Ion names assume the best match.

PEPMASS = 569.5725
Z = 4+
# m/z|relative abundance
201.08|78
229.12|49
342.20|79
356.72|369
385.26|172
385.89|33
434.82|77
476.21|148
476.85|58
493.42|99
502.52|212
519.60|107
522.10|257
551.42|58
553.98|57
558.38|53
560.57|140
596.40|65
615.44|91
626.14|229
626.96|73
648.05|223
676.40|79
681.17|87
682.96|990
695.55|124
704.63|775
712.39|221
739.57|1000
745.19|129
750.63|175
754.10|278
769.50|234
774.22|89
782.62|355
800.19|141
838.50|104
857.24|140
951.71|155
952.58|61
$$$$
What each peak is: 201.08 = y3++, 356.72 = y6++, 385.26 = y7++, 434.82 = y8++, 502.52 = y4, 615.44 = y5, 648.05 = b12++, 681.17 = y19+++, 695.55 = b13-H2O++ or y6-NH3, 704.63 = b13++, 712.39 = y6, 745.19 = b14-H2O++, 750.63 = y14++, 754.10 = b14++, 769.50 = y7, 782.62 = b15++, 800.19 = y15++, 857.24 = y16++
Hits:
1) YAQSLNVNAHPVIVGPITFVK[+8.0142] - 0.99
Elemental formula: C100[13C]6H167N25[15N]2O28
Theoretical neutral mass: 2274.2616 Da
Intensity explained: 49%
Species: Staphylococcus aureus

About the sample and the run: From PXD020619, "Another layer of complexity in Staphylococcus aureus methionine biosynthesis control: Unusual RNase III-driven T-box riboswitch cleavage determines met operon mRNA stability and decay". Organism: Staphylococcus aureus subsp. aureus str. Newman. The sample: strain: Newman; material: cells; medium: chemically defined medium without methionine; treatment: methionine addition after methionine deprivation; dose: 10 mM methionine. Cleaved with trypsin. Fragments were measured at unit resolution, so match them within 0.5 m/z.